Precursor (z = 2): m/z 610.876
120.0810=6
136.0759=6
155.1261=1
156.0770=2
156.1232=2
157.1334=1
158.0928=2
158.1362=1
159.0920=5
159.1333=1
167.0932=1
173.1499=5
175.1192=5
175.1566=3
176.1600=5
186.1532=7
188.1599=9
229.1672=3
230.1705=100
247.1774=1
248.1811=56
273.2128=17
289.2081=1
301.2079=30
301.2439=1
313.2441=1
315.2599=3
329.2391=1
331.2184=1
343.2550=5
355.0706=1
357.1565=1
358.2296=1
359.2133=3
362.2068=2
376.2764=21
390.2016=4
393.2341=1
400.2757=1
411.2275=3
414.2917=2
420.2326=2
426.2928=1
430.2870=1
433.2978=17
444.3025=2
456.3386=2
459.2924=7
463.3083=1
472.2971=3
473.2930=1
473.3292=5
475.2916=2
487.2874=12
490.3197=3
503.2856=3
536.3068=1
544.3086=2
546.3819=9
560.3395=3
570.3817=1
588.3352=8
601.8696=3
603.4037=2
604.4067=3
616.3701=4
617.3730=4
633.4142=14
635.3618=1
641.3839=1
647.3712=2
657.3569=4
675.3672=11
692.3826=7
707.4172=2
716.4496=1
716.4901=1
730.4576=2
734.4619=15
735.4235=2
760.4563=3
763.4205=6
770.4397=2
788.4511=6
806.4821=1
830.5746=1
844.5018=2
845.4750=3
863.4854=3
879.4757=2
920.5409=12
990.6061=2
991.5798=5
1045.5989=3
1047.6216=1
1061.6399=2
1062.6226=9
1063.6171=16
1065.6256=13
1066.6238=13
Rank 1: (+229.16)-AWTSLGK(+229.16) (prob. 0.99)
Modifications: a TMT 6/10/11-plex tag on the N-terminus and a TMT 6/10/11-plex tag on K7; Matched intensity: 51%; Cleavages seen: 6 of 6; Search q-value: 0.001; Observed mass: 1219.737 Da; Specificity: one end was not made by the enzyme; Residues the ladder does not order: none
Peak annotations: y1 376.2764, y2 433.2978, y3 546.3819, y4 633.4142, y5 734.4619, y6 920.5409, b1 301.2079, b2 487.2874, b3 588.3352, b4 675.3672, b5 788.4511, b6 845.4750, y5-H2O 716.4496, b4-H2O 657.3569, b5-H2O 770.4397, a1 273.2128, a2 459.2924, a3 560.3395, a4 647.3712, a5 760.4563, p-H2O++ 601.8696, W immonium 159.0920, cleaved tag 230.1705

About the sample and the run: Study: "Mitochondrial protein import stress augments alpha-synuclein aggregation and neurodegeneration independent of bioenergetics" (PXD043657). The sample analysed here came from Mus musculus. Sample conditions: material: spinal cord, Triton X-100 insoluble fraction; extract: 0.5% Triton X-100 insoluble fraction. Digestion protease: trypsin. The experiment used Orbitrap Fusion Lumos as its mass spectrometer.